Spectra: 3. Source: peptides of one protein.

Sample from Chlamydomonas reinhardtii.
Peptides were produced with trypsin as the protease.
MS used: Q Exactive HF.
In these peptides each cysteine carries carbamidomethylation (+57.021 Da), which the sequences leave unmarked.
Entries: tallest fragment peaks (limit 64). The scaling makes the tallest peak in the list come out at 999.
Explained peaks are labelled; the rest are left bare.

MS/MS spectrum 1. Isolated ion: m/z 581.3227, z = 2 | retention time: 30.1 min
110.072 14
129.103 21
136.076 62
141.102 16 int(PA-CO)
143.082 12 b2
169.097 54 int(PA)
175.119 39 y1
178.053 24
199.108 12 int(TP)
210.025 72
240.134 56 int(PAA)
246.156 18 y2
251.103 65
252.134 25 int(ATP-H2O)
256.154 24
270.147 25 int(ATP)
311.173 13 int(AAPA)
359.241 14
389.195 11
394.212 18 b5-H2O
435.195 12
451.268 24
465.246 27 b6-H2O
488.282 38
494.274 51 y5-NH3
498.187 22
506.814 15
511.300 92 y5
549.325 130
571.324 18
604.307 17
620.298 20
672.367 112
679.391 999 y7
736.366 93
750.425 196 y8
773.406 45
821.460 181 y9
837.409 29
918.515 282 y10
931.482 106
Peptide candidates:
  AATPAAPAPPAAR (almost certain)

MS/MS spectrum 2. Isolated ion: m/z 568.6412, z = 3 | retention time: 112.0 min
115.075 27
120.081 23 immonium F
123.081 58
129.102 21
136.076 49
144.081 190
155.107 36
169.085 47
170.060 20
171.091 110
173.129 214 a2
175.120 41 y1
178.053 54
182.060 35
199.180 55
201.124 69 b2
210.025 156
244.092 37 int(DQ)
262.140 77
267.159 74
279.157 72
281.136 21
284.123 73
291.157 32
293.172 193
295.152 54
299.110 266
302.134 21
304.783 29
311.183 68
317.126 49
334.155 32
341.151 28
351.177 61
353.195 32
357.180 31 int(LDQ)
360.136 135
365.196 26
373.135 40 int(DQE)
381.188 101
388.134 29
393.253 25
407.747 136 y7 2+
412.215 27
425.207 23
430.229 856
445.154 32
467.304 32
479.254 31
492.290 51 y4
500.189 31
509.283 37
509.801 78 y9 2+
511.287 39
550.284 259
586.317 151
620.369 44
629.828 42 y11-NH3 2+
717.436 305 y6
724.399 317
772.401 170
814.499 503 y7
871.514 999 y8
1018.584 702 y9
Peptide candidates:
  SLLDQEFGPPKFAVR (almost certain)

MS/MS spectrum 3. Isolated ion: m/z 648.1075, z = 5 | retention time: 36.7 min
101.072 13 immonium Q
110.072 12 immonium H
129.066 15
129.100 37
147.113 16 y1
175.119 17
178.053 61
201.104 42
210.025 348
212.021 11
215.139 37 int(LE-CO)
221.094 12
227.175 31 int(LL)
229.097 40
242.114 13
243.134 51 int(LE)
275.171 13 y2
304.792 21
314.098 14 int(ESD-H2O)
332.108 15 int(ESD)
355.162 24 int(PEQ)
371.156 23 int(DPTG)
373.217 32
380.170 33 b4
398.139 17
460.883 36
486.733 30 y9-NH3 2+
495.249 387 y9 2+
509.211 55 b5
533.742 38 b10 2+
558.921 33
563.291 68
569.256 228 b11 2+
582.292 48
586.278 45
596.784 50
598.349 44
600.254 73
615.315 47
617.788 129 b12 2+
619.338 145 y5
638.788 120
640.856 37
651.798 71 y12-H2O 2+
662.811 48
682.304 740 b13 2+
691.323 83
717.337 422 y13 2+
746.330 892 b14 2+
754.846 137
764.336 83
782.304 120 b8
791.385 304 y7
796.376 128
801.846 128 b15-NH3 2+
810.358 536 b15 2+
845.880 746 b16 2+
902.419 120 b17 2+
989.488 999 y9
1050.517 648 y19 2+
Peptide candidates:
  GQGHETGDQRAPEQQALLESDPTGDSKEQK (almost certain)

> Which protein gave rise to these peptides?
PPM-type phosphatase domain-containing protein (CHLRE_04g212300v5, A0A2K3DTX8).

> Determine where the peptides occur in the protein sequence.
GQGHETGDQRAPEQQALLESDPTGDSKEQK (31-60), SLLDQEFGPPKFAVR (146-160), AATPAAPAPPAAR (202-214).

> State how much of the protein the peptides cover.
That is 58 of 1080 residues, so 5%.